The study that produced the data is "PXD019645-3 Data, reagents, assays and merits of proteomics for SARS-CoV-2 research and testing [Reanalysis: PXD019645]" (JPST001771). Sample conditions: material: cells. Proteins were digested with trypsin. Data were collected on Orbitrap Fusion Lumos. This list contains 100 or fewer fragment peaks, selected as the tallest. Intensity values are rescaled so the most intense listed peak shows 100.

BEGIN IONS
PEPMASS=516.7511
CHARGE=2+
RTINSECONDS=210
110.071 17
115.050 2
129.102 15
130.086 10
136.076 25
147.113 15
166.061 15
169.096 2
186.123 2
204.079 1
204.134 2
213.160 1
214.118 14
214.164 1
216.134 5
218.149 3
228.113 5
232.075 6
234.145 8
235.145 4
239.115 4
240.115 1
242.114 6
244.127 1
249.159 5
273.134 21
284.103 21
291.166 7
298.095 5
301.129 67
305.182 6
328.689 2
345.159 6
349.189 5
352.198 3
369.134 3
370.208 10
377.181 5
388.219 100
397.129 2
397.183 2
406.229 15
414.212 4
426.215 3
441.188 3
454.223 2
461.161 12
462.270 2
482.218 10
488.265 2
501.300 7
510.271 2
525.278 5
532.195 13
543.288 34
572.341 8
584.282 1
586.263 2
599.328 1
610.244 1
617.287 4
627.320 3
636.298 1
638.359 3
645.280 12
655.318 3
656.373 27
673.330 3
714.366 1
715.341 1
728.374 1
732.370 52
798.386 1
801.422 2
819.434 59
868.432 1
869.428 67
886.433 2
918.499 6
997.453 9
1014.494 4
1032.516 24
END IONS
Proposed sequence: YHC[+57.0215]AIPGSK 99%
Modifications: carbamidomethylation on C3 | Calculated monoisotopic mass: 1031.4859 Da | Mass error: +1.7 ppm | Bonds covered: 8 of 8 | Observed mass: 1031.488 Da
Ions assigned: 110.071 is imm H; 129.102 is y1-H2O; 130.086 is y1-NH3; 136.076 is imm Y; 147.113 is y1; 204.079 is internal-C[+57.0215]A-CO; 216.134 is y2-H2O; 232.075 is internal-C[+57.0215]A; 234.145 is y2; 242.114 is internal-PGS; 273.134 is a2; 291.166 is y3; 298.095 is internal-HC[+57.0215]; 301.129 is b2; 345.159 is internal-C[+57.0215]AI; 369.134 is internal-HC[+57.0215]A; 370.208 is y4-H2O; 388.219 is y4; 426.215 is y8-H2O++; 461.161 is b3; 482.218 is internal-HC[+57.0215]AI; 501.300 is y5; 532.195 is b4; 572.341 is y6; 617.287 is a5; 645.280 is b5; 714.366 is y7-H2O; 715.341 is y7-NH3; 732.370 is y7; 869.428 is y8